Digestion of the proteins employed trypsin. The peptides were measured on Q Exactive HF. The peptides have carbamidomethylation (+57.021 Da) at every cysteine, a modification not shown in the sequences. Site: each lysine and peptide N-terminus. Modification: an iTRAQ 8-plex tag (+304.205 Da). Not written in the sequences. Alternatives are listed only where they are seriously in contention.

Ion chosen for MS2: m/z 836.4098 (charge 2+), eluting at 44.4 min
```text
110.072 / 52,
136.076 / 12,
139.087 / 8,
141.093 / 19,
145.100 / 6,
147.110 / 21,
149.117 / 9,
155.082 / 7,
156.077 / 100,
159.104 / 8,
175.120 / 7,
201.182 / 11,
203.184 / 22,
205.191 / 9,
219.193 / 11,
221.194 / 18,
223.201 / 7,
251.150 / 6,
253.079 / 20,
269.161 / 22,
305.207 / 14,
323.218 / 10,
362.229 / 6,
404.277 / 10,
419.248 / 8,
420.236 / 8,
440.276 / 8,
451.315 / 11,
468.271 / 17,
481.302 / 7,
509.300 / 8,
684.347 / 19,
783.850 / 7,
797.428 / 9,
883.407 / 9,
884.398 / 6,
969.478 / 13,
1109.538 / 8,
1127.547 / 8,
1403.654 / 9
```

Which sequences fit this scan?
#1 YTDLGDGTFELH | 99%

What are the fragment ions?
* 156.077 = y1
* 110.072 = imm(H)
* 269.161 = y2
* 684.347 = b3
* 468.271 = b1
* 969.478 = b6
* 136.076 = imm(Y)
* 797.428 = b4
* 1403.654 = b10
* 440.276 = a1
* 1109.538 = b8-H2O
* 1127.547 = b8
* 251.150 = y2-H2O